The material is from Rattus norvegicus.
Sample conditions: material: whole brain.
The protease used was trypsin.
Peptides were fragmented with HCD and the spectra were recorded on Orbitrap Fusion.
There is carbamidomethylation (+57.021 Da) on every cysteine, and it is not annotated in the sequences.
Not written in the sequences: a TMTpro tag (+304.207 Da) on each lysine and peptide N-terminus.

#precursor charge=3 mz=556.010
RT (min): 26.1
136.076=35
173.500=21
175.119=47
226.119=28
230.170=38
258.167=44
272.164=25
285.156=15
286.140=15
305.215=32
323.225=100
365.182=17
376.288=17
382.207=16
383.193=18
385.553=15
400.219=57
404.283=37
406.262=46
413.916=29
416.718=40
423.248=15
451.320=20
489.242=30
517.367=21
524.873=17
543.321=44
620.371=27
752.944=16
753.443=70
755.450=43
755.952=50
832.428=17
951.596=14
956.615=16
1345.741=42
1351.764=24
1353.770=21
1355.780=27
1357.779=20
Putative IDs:
* VLVKEQGER - 0.90
PTMs: only the fixed ones; Theoretical neutral mass: 1665.0070 Da; Share of listed intensity explained: 16%; Bond coverage: 5 of 8; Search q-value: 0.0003; Neutral mass: 1665.008 Da; Residues the ladder does not order: V3-K4, Q6-E8
Ion assignments:
136.076=35 [n/a]
173.500=21 [n/a]
175.119=47 [y1+]
226.119=28 [n/a]
230.170=38 [n/a]
258.167=44 [n/a]
272.164=25 [n/a]
285.156=15 [n/a]
286.140=15 [n/a]
305.215=32 [cleaved tag]
323.225=100 [n/a]
365.182=17 [n/a]
376.288=17 [a1+]
382.207=16 [n/a]
383.193=18 [n/a]
385.553=15 [n/a]
400.219=57 [n/a]
404.283=37 [b1+]
406.262=46 [n/a]
413.916=29 [n/a]
416.718=40 [n/a]
423.248=15 [n/a]
451.320=20 [n/a]
489.242=30 [y4+]
517.367=21 [b2+]
524.873=17 [b4++]
543.321=44 [n/a]
620.371=27 [n/a]
752.944=16 [n/a]
753.443=70 [n/a]
755.450=43 [n/a]
755.952=50 [n/a]
832.428=17 [n/a]
951.596=14 [n/a]
956.615=16 [n/a]
1345.741=42 [n/a]
1351.764=24 [n/a]
1353.770=21 [n/a]
1355.780=27 [n/a]
1357.779=20 [n/a]